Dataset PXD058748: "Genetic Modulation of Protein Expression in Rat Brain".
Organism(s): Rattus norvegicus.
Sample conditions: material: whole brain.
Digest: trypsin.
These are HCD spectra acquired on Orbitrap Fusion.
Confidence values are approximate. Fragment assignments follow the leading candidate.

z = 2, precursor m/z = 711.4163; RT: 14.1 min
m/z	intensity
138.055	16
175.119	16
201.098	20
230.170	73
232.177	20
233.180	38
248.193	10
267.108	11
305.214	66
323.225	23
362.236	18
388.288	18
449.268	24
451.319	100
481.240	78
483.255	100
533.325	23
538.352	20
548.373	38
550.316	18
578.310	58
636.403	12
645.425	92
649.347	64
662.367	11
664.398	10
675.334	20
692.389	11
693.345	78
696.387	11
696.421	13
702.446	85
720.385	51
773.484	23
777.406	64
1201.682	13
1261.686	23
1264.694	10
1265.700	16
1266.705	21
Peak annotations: y1 451.319, y2 548.373, y3 645.425, y4 702.446, y5 773.484, b1 362.236, b2 449.268, b3 578.310, b4 649.347, b5 720.385, b6 777.406, a3 550.316, a5 692.389, cleaved tag 305.214
Call: [+304.2071]-GSEAAGPPK[+304.2071]
Match probability: 99%
Calculated mass: 1420.8171 Da | Precursor error: +0.6 ppm | Share of listed intensity explained: 50% | Backbone bonds with an ion: 8 of 8 | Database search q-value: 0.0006